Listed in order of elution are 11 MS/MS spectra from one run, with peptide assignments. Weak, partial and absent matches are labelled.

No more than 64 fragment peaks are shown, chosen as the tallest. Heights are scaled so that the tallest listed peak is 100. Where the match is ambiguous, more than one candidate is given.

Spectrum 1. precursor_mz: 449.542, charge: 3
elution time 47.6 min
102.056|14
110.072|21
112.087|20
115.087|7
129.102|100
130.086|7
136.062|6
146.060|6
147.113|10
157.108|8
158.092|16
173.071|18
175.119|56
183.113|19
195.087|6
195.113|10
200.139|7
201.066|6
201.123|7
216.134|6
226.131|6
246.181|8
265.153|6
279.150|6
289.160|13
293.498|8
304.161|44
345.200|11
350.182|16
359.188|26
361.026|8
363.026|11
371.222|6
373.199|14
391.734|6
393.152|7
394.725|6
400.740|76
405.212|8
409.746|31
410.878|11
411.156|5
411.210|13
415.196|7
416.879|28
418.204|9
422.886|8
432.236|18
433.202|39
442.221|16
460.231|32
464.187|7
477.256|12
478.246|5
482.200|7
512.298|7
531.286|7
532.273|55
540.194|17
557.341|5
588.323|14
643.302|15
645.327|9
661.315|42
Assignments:
  175.119 y1
  304.161 y2
  433.202 y3
  532.273 y4
  661.315 y5
  157.108 y1-H2O
  158.092 y1-NH3
  415.196 y3-H2O
  643.302 y5-H2O
  226.131 b2-H3PO4
  373.199 b3-H3PO4
  460.231 b4-H3PO4
  540.194 b4-H2O
  588.323 b5-H3PO4
  359.188 b6-H3PO4(2+)
  416.879 precursor-H3PO4(3+)
  102.056 immonium E
  112.087 immonium R-NH3
Proposed peptides:
  RS(+79.97)FSKEVEER: 95%
  RSFS(+79.97)KEVEER: 5%
Same sequence; the site is what is uncertain.
PTMs: phosphorylation on S2; Share of listed intensity explained: 43%; Bonds covered: 5 of 9; Taxon: Homo sapiens; Neutral mass: 1345.604 Da

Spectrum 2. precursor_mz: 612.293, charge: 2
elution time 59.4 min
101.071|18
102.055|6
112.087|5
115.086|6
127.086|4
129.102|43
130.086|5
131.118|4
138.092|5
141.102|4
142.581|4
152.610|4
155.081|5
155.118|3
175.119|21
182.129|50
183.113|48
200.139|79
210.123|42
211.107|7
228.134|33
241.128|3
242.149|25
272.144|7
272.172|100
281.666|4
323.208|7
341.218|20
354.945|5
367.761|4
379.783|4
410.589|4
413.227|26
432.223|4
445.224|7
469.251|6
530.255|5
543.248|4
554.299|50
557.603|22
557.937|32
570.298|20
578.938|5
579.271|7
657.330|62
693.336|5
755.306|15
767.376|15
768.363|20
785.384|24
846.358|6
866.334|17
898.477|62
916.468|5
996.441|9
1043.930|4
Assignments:
  175.119 y1
  272.172 y2
  755.306 y6
  228.134 b2
  341.218 b3
  469.251 y4-H3PO4
  570.298 y5-H3PO4
  657.330 y6-H3PO4
  785.384 y7-H3PO4
  866.334 y7-NH3
  898.477 y8-H3PO4
  210.123 b2-H2O
  211.107 b2-NH3
  323.208 b3-H2O
  101.071 a1
  200.139 a2
  242.149 internal LQ
  112.087 immonium R-NH3
Proposed peptides:
  QVLQSTQS(+79.97)PR: 95%
PTMs: phosphorylation on S8; Share of listed intensity explained: 56%; Bonds covered: 5 of 9; Taxon: Homo sapiens; Neutral mass: 1222.571 Da

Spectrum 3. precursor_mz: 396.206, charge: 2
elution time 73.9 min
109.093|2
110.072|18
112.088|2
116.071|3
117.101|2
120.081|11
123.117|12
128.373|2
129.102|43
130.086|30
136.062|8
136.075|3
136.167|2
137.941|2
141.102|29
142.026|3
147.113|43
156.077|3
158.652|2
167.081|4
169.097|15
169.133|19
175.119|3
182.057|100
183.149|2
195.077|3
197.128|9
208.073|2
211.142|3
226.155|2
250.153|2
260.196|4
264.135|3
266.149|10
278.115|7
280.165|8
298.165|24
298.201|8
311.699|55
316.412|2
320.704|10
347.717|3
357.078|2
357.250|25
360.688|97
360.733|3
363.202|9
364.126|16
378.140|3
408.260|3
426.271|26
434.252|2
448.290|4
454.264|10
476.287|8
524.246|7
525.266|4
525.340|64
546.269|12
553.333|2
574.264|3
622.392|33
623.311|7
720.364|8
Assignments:
  147.113 y1
  260.196 y2
  357.250 y3
  524.246 y4
  623.311 y5
  720.364 y6
  360.688 y6(2+)
  169.097 b2
  129.102 y1-H2O
  130.086 y1-NH3
  426.271 y4-H3PO4
  525.340 y5-H3PO4
  622.392 y6-H3PO4
  311.699 y6-H3PO4(2+)
  250.153 b3-H2O
  141.102 a2
  169.133 internal PV-CO
  183.149 internal PL-CO
  197.128 internal PV
  211.142 internal PL
  364.126 internal PVS(+79.97)
  378.140 internal S(+79.97)PL
  574.264 internal PVS(+79.97)PL
Proposed peptides:
  APVS(+79.97)PLK: 99%
PTMs: phosphorylation on S4; Share of listed intensity explained: 63%; Bonds covered: 6 of 6; Taxon: Homo sapiens; Neutral mass: 790.397 Da

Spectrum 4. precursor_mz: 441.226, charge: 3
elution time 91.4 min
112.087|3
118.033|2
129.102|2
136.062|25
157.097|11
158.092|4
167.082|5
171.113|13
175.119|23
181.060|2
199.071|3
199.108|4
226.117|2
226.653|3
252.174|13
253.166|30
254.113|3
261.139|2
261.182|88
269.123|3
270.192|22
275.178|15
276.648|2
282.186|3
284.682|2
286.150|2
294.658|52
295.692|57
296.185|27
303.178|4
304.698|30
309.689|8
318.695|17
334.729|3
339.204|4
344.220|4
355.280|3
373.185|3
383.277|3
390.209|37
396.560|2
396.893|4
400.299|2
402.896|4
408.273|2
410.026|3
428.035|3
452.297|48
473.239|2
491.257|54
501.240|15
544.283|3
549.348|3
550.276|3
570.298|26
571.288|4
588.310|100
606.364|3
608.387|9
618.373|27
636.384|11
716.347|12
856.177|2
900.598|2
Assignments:
  175.119 y1
  303.178 y2
  390.209 y3
  491.257 y4
  588.310 y5
  294.658 y5(2+)
  270.192 b2
  383.277 b3
  550.276 b4
  158.092 y1-NH3
  286.150 y2-NH3
  373.185 y3-NH3
  570.298 y5-H2O
  571.288 y5-NH3
  253.166 b2-NH3
  452.297 b4-H3PO4
  226.653 b4-H3PO4(2+)
  549.348 b5-H3PO4
  275.178 b5-H3PO4(2+)
  636.384 b6-H3PO4
  716.347 b6-H2O
  318.695 b6-H3PO4(2+)
  501.240 b9-H2O(2+)
  355.280 a3
  171.113 internal PT-CO
  199.108 internal PT
  112.087 immonium R-NH3
Proposed peptides:
  LRLS(+79.97)PSPTSQR: 99%
PTMs: phosphorylation on S4; Share of listed intensity explained: 58%; Bonds covered: 8 of 10; Taxon: Homo sapiens; Neutral mass: 1320.656 Da

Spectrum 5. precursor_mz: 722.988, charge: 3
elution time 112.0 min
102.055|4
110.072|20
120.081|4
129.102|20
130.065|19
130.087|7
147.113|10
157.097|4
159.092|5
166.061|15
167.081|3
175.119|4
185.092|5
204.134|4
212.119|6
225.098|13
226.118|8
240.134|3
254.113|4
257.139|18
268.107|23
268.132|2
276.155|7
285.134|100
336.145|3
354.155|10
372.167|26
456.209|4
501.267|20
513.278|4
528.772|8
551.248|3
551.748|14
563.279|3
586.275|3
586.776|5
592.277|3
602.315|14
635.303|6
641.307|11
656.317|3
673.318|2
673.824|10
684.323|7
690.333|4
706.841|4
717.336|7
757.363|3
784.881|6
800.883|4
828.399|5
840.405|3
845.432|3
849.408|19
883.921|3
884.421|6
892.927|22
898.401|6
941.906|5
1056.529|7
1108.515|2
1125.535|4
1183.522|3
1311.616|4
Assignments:
  147.113 y1
  276.155 y2
  501.267 y4
  602.315 y5
  717.336 y6
  845.432 y7
  1056.529 y9
  528.772 y9(2+)
  898.401 y15(2+)
  941.906 y16(2+)
  285.134 b2
  372.167 b3
  129.102 y1-H2O
  130.087 y1-NH3
  828.399 y7-NH3
  563.279 y10-H3PO4(2+)
  1311.616 y11-H3PO4
  656.317 y11-H3PO4(2+)
  706.841 y12-H3PO4(2+)
  757.363 y13-H3PO4(2+)
  800.883 y14-H3PO4(2+)
  849.408 y15-H3PO4(2+)
  892.927 y16-H3PO4(2+)
  354.155 b3-H2O
  257.139 a2
  690.333 precursor-H3PO4(3+)
  157.097 internal SP-CO
  167.081 internal SP-H2O
  185.092 internal SP
  225.098 internal HS
  226.118 internal PQ
  456.209 internal TPQE
  102.055 immonium E
  110.072 immonium H
  120.081 immonium F
  159.092 immonium W
Proposed peptides:
  FHSPSTTWS(+79.97)PNKDTPQEK: 99%
PTMs: phosphorylation on S9; Share of listed intensity explained: 70%; Bonds covered: 9 of 17; Taxon: Homo sapiens; Neutral mass: 2165.942 Da

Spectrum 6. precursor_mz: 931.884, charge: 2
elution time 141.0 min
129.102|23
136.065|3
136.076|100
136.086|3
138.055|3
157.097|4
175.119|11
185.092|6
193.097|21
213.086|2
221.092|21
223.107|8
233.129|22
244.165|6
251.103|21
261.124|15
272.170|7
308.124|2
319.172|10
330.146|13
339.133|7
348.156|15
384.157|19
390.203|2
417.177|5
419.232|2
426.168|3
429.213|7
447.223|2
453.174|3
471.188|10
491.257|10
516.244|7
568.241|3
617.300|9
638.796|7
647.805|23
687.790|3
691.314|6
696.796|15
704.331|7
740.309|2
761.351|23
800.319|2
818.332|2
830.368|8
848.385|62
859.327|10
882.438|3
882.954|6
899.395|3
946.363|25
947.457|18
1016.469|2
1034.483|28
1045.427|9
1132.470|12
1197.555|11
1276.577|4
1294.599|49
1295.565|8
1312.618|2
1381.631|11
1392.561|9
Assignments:
  175.119 y1
  319.172 y3
  390.203 y4
  491.257 y5
  859.327 y9
  946.363 y10
  1045.427 y11
  1132.470 y12
  1392.561 y14
  696.796 y14(2+)
  740.309 y15(2+)
  221.092 b2
  384.157 b3
  471.188 b4
  568.241 b5
  818.332 b7
  617.300 y7-H3PO4
  704.331 y8-H3PO4
  761.351 y9-H3PO4
  848.385 y10-H3PO4
  947.457 y11-H3PO4
  1034.483 y12-H3PO4
  1197.555 y13-H3PO4
  1294.599 y14-H3PO4
  647.805 y14-H3PO4(2+)
  687.790 y14-H2O(2+)
  1381.631 y15-H3PO4
  691.314 y15-H3PO4(2+)
  453.174 b4-H2O
  800.319 b7-H2O
  899.395 b8-H2O
  193.097 a2
  157.097 internal SP-CO
  185.092 internal SP
  223.107 internal YS-CO
  233.129 internal PY-CO
  251.103 internal YS
  261.124 internal PY
  330.146 internal YSP-H2O
  348.156 internal YSP
  447.223 internal PYSV
  136.076 immonium Y
Proposed peptides:
  GYYSPYSVSGSGS(+79.97)TAGSR: 85%
  GYYSPYSVSGS(+79.97)GSTAGSR: 10%
Same sequence; the site is what is uncertain.
PTMs: phosphorylation on S13; Share of listed intensity explained: 85%; Bonds covered: 12 of 17; Taxon: Homo sapiens; Neutral mass: 1861.753 Da

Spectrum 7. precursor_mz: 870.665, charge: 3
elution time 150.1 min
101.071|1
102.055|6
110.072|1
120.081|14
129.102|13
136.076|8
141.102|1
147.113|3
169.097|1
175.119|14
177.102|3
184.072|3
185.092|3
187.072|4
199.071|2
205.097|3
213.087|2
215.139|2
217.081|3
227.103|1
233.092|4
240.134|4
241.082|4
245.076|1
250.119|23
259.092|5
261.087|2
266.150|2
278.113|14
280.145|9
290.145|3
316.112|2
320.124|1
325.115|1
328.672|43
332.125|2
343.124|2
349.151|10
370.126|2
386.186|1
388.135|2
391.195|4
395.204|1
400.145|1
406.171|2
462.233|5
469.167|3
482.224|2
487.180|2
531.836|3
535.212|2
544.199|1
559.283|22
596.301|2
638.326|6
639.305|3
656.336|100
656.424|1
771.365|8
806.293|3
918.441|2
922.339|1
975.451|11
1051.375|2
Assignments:
  175.119 y1
  290.145 y2
  391.195 y3
  462.233 y4
  559.283 y5
  280.145 y5(2+)
  656.336 y6
  328.672 y6(2+)
  771.365 y7
  386.186 y7(2+)
  918.441 y8
  975.451 y9
  278.113 b2
  349.151 b3
  406.171 b4
  535.212 b5
  922.339 b8
  1051.375 b9
  638.326 y6-H2O
  639.305 y6-NH3
  261.087 b2-NH3
  332.125 b3-NH3
  250.119 a2
  141.102 internal PA-CO
  169.097 internal PA
  177.102 internal GF-CO
  185.092 internal DP-CO
  187.072 internal GE
  199.071 internal TD-H2O
  205.097 internal GF
  213.087 internal DP
  217.081 internal TD
  241.082 internal EE-H2O
  259.092 internal EE
  266.150 internal PPA
  316.112 internal GEE
  320.124 internal GFD
  370.126 internal EEE-H2O
  388.135 internal EEE
  482.224 internal PPATD
  102.055 immonium E
  120.081 immonium F
  136.076 immonium Y
Proposed peptides:
  NYAGEEEEEGSGSS(+79.97)EGFDPPATDR: 45%
  NYAGEEEEEGSGS(+79.97)SEGFDPPATDR: 30%
  NYAGEEEEEGS(+79.97)GSSEGFDPPATDR: 25%
Same sequence; the site is what is uncertain.
Taxon: Homo sapiens; Neutral mass: 2608.973 Da

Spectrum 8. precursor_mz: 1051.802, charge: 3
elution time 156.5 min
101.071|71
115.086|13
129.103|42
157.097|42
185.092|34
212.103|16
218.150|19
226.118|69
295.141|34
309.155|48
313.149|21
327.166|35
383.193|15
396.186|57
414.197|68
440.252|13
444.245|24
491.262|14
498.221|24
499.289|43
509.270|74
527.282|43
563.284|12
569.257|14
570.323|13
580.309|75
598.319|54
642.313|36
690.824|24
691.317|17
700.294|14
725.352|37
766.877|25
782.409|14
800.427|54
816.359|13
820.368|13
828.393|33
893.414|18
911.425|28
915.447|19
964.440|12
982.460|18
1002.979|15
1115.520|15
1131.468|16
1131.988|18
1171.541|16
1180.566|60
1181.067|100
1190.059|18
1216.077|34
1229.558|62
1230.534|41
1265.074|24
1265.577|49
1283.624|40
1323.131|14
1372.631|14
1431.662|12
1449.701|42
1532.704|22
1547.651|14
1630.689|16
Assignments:
  218.150 y2
  444.245 y4
  800.427 y7
  915.447 y8
  1115.520 y10
  1283.624 y12
  642.313 y12(2+)
  1547.651 y14
  185.092 b2
  313.149 b3
  414.197 b4
  527.282 b5
  598.319 b6
  129.103 y1-H2O
  782.409 y7-H2O
  1449.701 y14-H3PO4
  725.352 y14-H3PO4(2+)
  1630.689 y15-H3PO4
  1229.558 y23-H3PO4(2+)
  1265.074 y24-H3PO4(2+)
  295.141 b3-H2O
  396.186 b4-H2O
  509.270 b5-H2O
  580.309 b6-H2O
  157.097 a2
  499.289 a5
  570.323 a6
  226.118 internal PQ
  309.155 internal PQT-H2O
  327.166 internal PQT
  383.193 internal PVGE
  440.252 internal PQTL
  498.221 internal PVGED
  569.257 internal PVGEDA
  101.071 immonium Q
  1265.577 y24-H3PO4(2+) isotope
Proposed peptides:
  SPQTLAPVGEDAMKT(+79.97)PS(+79.97)PAAEDAREPEAK: 90%
PTMs: phosphorylation on T15 and phosphorylation on S17; Share of listed intensity explained: 68%; Bonds covered: 12 of 28; Taxon: Homo sapiens; Neutral mass: 3152.384 Da

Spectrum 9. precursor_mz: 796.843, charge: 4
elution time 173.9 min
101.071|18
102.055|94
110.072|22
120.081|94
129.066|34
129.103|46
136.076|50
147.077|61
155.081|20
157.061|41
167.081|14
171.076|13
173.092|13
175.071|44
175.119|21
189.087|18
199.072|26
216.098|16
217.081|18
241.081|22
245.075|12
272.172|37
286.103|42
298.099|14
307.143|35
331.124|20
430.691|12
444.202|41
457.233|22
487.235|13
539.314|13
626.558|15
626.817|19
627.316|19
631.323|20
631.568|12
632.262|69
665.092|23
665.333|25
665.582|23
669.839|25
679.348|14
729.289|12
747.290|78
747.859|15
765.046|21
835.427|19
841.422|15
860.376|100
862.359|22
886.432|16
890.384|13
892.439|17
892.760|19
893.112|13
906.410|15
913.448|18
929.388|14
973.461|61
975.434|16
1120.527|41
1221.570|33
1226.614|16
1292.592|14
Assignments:
  307.143 y2
  444.202 y3
  632.262 y5
  747.290 y6
  973.461 y8
  487.235 y8(2+)
  1120.527 y9
  1221.570 y10
  1292.592 y11
  175.071 b2
  860.376 b8
  430.691 b8(2+)
  129.103 y1-H2O
  729.289 y6-H2O
  157.061 b2-H2O
  286.103 b3-H2O
  147.077 a2
  155.081 internal TA-H2O
  171.076 internal ST-H2O
  173.092 internal TA
  189.087 internal ST
  199.072 internal SE-H2O
  216.098 internal SQ
  217.081 internal SE
  298.099 internal HC(+57.02)
  331.124 internal TND
  101.071 immonium Q
  102.055 immonium E
  110.072 immonium H
  120.081 immonium F
  136.076 immonium Y
Proposed peptides:
  SSEGSQQRS(+79.97)PSYTNDSTATFIIDGMHC(+57.02)K: 55%
  SSEGSQQRSPS(+79.97)YTNDSTATFIIDGMHC(+57.02)K: 15%
  SSEGS(+79.97)QQRSPSYTNDSTATFIIDGMHC(+57.02)K: 5%
  SSEGSQQRSPSYTNDS(+79.97)TATFIIDGMHC(+57.02)K: 5%
  anything else: 20%
Same sequence; the site is what is uncertain.
Neutral mass: 3183.343 Da

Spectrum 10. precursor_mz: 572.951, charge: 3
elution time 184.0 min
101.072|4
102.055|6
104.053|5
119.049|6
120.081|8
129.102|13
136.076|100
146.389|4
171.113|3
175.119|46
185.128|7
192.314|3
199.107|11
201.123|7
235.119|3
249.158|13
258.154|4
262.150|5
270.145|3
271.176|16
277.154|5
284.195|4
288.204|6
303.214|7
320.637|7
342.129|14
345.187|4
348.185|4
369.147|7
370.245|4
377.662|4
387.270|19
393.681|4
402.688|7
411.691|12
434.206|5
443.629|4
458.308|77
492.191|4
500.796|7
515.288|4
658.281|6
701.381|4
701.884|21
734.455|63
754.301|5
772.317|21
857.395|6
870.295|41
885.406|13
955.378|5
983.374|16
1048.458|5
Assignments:
  175.119 y1
  288.204 y2
  387.270 y3
  458.308 y4
  734.455 y6
  258.154 b2
  345.187 b3
  870.295 b7
  983.374 b8
  492.191 b8(2+)
  271.176 y2-NH3
  370.245 y3-NH3
  658.281 b6-H3PO4
  772.317 b7-H3PO4
  885.406 b8-H3PO4
  1048.458 b9-H3PO4
  955.378 a8
  171.113 internal AV
  185.128 internal LA
  249.158 internal LY-CO
  277.154 internal LY
  284.195 internal LAV
  102.055 immonium E
  136.076 immonium Y
Proposed peptides:
  RTSS(+79.97)EDNLYLAVLR: 90%
  RTS(+79.97)SEDNLYLAVLR: 5%
Same sequence; the site is what is uncertain.
PTMs: phosphorylation on S4; Share of listed intensity explained: 72%; Bonds covered: 8 of 13; Taxon: Homo sapiens; Neutral mass: 1715.831 Da

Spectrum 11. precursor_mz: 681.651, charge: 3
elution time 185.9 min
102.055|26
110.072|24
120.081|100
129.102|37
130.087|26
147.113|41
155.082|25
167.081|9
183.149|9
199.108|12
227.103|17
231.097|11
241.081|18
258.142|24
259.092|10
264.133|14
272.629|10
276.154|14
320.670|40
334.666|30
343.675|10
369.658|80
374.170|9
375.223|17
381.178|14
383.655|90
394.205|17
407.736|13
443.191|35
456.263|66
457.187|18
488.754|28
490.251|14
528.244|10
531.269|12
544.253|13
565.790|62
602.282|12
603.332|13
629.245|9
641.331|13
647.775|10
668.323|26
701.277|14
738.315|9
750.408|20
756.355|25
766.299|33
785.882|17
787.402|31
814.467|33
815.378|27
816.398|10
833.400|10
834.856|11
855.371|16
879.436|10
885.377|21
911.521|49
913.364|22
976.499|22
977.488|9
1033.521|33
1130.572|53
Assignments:
  147.113 y1
  276.154 y2
  375.223 y3
  490.251 y4
  603.332 y5
  750.408 y6
  879.436 y7
  976.499 y8
  488.754 y8(2+)
  1033.521 y9
  1130.572 y10
  565.790 y10(2+)
  629.245 b5
  766.299 b6
  383.655 b6(2+)
  913.364 b7
  457.187 b7(2+)
  834.856 b14(2+)
  129.102 y1-H2O
  130.087 y1-NH3
  258.142 y2-H2O
  531.269 b5-H3PO4
  668.323 b6-H3PO4
  334.666 b6-H3PO4(2+)
  785.882 b14-H3PO4(2+)
  885.377 a7
  155.082 internal PG
  199.108 internal PE-CO
  227.103 internal PE
  374.170 internal PEF
  381.178 internal PGPE
  528.244 internal PGPEF
  602.282 internal PEFLD
  641.331 internal PGPEFL
  102.055 immonium E
  110.072 immonium H
  120.081 immonium F
Proposed peptides:
  TRS(+79.97)FGHFPGPEFLDVEK: 65%
  T(+79.97)RSFGHFPGPEFLDVEK: 35%
Same sequence; the site is what is uncertain.
Taxon: Homo sapiens; Neutral mass: 2041.931 Da

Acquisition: The sample is from Homo sapiens. The proteins were cleaved with trypsin. Instrument and fragmentation method: Q Exactive Plus, HCD.